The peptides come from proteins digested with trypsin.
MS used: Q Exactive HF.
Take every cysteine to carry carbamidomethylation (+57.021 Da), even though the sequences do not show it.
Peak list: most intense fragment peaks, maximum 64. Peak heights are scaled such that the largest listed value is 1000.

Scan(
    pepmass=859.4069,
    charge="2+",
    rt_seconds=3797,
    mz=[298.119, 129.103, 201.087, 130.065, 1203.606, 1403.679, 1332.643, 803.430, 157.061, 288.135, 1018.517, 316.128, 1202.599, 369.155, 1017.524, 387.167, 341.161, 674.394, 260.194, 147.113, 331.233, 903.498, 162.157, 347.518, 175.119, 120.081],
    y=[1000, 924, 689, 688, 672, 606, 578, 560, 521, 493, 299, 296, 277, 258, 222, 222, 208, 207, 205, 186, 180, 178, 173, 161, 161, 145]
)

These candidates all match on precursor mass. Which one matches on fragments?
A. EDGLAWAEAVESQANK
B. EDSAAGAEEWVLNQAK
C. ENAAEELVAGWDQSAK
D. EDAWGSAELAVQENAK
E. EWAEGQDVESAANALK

Final answer: E, EWAEGQDVESAANALK. A count of matched b and y ions gives 1 for A, 1 for B, 4 for C, 1 for D and 9 for E.

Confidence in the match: firm, 99%
Interpreted peaks: 147.113 [y1 +K], 260.194 [y2 +L], 331.233 [y3 +A], 674.394 [y7], 803.430 [y8 +E], 1017.524 [y10 +DV], 1202.599 [y12 +GQ], 316.128 [b2 +EW], 387.167 [b3 +A], 129.103 [y1-H2O], 298.119 [b2-H2O], 369.155 [b3-H2O], 288.135 [a2], 201.087 [AE internal]